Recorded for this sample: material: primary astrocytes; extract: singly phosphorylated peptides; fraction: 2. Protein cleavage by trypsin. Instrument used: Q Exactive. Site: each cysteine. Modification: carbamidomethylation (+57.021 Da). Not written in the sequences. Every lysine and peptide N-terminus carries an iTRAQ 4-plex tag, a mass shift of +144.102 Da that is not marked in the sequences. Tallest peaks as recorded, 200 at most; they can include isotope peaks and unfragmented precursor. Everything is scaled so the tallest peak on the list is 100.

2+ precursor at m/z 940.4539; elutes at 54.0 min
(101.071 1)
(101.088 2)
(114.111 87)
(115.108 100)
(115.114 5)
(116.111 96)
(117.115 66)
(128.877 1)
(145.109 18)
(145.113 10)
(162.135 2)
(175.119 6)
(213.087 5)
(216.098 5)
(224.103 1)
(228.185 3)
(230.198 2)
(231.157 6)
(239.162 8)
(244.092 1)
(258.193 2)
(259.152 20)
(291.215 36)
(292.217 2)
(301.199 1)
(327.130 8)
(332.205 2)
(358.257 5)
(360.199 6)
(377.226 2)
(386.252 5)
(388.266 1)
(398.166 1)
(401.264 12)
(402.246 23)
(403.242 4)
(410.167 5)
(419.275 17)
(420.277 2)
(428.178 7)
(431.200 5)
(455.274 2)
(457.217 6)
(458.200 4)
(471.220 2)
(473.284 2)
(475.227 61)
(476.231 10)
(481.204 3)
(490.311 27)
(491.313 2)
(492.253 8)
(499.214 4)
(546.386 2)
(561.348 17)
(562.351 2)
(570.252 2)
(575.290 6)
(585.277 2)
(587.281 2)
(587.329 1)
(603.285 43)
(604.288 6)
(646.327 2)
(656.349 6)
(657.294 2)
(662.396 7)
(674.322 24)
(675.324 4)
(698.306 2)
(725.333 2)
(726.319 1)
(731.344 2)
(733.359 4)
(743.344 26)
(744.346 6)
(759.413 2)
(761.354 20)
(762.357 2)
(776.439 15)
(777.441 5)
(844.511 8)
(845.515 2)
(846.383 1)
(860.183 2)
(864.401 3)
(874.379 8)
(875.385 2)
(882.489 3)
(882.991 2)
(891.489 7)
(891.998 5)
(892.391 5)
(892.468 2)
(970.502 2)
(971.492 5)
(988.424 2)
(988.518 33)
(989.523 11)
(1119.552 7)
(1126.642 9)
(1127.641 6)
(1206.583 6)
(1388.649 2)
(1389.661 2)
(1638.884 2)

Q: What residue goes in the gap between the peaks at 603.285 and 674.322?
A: For a gap of 71.037, the match is alanine (A), with residue mass 71.037.

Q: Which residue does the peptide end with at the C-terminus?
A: Lysine, i.e. K.

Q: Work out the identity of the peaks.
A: 291.215 (y1), 419.275 (y2), 490.311 (y3), 561.348 (y4), 662.396 (y5), 776.439 (y6), 988.518 (y8), 1119.552 (y9), 1206.583 (y10), 259.152 (b1), 360.199 (b2), 475.227 (b3), 603.285 (b4), 674.322 (b5), 761.354 (b6), 892.391 (b7), 401.264 (y2-H2O), 402.246 (y2-NH3), 473.284 (y3-NH3), 759.413 (y6-NH3), 970.502 (y8-H2O), 971.492 (y8-NH3), 1388.649 (y12-NH3), 457.217 (b3-H2O), 458.200 (b3-NH3), 585.277 (b4-H2O), 657.294 (b5-NH3), 743.344 (b6-H2O), 874.379 (b7-H2O), 231.157 (a1), 332.205 (a2), 575.290 (a4), 646.327 (a5), 733.359 (a6), 864.401 (a7), 213.087 (int PD), 216.098 (int NT), 244.092 (int DQ), 327.130 (int PDN), 428.178 (int PDNT), 499.214 (int PDNTA), 570.252 (int PDNTAA), 101.071 (imm Q), 145.109 (whole tag), 114.111 (reporter ion), 115.108 (reporter ion), 115.114 (reporter ion), 116.111 (reporter ion), 117.115 (reporter ion), 292.217 (y1+i), 420.277 (y2+i), 476.231 (b3+i), 491.313 (y3+i), 562.351 (y4+i), 604.288 (b4+i), 675.324 (b5+i), 744.346 (b6-H2O+i), 762.357 (b6+i), 777.441 (y6+i), 875.385 (b7-H2O+i), 989.523 (y8+i), 1389.661 (y12-NH3+i)

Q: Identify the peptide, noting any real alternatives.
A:
* NTDQASMPDNTAAQK | almost certain

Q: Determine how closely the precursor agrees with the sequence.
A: The m/z calculates to 940.4565, so the error is -2.8 ppm.